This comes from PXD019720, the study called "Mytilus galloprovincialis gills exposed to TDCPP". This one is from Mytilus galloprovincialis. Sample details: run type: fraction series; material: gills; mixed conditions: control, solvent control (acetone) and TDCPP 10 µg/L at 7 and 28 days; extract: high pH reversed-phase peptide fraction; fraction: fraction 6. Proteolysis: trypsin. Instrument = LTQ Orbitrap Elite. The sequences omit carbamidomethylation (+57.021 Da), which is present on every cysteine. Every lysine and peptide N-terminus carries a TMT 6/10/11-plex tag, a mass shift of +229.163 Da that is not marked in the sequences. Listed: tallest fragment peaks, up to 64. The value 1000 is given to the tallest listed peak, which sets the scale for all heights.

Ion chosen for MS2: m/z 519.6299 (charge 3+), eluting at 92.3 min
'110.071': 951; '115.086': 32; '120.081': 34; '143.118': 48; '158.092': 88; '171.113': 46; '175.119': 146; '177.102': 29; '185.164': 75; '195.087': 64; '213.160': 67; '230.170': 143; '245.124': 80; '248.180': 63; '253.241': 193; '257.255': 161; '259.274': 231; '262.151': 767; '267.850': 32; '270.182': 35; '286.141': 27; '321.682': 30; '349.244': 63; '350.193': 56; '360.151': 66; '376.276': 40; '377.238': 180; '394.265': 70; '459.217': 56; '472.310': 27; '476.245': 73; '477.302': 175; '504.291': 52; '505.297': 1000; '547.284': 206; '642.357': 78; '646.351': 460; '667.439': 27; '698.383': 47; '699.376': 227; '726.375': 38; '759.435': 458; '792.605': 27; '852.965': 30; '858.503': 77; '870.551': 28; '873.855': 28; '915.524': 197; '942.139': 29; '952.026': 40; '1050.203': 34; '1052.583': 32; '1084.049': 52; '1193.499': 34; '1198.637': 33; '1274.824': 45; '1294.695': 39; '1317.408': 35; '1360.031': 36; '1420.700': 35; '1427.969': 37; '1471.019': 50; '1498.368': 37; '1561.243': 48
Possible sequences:
1) FQHGVIVAVDSR | confident
Elemental formula: C67[13C]4H114N19[15N]O19; Bonds covered: 10 of 11; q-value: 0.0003; Protein match: Proteasome subunit beta (MGAL_10B088456, A0A8B6FB32); Protein's organism: Mytilus galloprovincialis; Measured neutral mass: 1555.868 Da; Residues whose order the peaks leave open: V9-D10
Fragment assignments: y1+ +R (175.12), y2+ +S (262.15), y4+ +VD (476.25), y5+ +A (547.28), y6+ +V (646.35), y7+ +I (759.44), y8+ +V (858.50), y9+ +G (915.52), y10+ +H (1052.58), b1+ +F (377.24), b2+ +Q (505.30), b3+ +H (642.36), b3++ (321.68), b4+ +G (699.38), b4++ (350.19), y1-NH3+ (158.09), y2-NH3+ (245.12), y3-NH3+ (360.15), y4-NH3+ (459.22), a1+ (349.24), a2+ (477.30), internal-VA-CO (143.12), internal-VA (171.11), internal-VI-CO (185.16), internal-HG (195.09), internal-VI (213.16), internal-GVI (270.18), internal-AVD (286.14), imm H (110.07), imm F (120.08), whole tag (230.17)